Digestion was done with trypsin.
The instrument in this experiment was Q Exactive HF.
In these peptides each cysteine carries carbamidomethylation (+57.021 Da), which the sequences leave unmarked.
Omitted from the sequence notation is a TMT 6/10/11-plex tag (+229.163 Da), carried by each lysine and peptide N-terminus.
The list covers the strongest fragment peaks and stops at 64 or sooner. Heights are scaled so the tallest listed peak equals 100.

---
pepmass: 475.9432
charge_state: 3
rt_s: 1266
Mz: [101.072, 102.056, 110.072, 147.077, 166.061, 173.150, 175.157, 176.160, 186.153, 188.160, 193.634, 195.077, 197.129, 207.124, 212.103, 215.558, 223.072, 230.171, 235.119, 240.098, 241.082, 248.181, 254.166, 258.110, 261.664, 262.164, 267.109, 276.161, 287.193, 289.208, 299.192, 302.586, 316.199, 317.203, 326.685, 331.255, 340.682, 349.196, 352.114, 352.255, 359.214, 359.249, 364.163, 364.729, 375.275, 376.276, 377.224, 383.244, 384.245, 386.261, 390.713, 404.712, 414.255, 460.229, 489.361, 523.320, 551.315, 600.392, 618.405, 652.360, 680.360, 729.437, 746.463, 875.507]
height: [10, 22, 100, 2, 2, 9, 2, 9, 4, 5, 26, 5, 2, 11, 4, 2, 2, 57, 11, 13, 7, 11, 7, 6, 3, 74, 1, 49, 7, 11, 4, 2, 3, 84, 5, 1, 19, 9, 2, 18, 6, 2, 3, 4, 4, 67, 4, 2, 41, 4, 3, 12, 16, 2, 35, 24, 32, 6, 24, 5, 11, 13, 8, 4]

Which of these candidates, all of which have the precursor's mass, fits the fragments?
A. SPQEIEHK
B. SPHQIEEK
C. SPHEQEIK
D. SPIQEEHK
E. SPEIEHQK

C

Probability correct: 0.99
Assigned peaks:
- immonium H, 110.072
- b1, 317.203
- y1, 376.276
- cleaved tag, 230.171
- b3++, 276.161
- y2, 489.361
- b3, 551.315
- a3, 523.320
- y3, 618.405
- immonium E, 102.056
- b4++, 340.682
- b2, 414.255
- y4-NH3, 729.437
- int EQ-H2O, 240.098
- b5++, 404.712
- int PH, 235.119
- b4, 680.360
- a1, 289.208
- int PH-CO, 207.124
- immonium Q, 101.072
- y4, 746.463
- y3-H2O, 600.392
- int EQ, 258.110
- a4, 652.360
- a2, 386.261
- y5, 875.507
- y4-H2O++, 364.729
- int PHE, 364.163
- y1-NH3, 359.249
- b6-H2O++, 460.229
- int HE, 267.109